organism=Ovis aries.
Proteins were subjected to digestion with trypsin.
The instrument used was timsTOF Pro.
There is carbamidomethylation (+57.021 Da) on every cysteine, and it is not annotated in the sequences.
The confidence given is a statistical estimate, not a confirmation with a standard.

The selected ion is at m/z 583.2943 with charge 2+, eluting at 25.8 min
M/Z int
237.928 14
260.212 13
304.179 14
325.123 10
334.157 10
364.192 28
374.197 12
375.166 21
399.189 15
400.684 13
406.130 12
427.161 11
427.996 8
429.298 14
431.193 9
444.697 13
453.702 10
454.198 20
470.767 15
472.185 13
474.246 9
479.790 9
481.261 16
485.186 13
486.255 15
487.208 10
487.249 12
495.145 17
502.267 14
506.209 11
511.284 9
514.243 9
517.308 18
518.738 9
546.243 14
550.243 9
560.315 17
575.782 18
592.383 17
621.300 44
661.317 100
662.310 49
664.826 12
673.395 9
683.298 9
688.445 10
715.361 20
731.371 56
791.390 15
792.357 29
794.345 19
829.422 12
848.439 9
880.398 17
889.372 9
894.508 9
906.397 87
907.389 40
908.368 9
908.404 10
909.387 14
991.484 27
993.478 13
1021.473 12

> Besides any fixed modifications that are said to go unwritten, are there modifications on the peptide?
No, none to report.

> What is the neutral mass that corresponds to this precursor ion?
Neutral mass = 2 × (m/z − 1.00728) = 1164.574 Da.

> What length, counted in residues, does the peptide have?
A total of 9 residues.

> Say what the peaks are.
731.371 y6, 304.179 b2, 661.317 b5, 792.357 b6, 906.397 b7, 453.702 b7++, 889.372 b7-NH3, 444.697 b7-H2O++, 472.185 int. PEMN, 514.243 int. RMPE

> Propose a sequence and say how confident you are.
FRMPEMNIK
Match confidence: 0.98

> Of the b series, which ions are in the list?
b2, b5, b6 and b7.

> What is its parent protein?
PDZ domain-containing protein (JEQ12_011133, A0A835ZU67), residues 980 to 988; number of other genes with the same peptide: 1.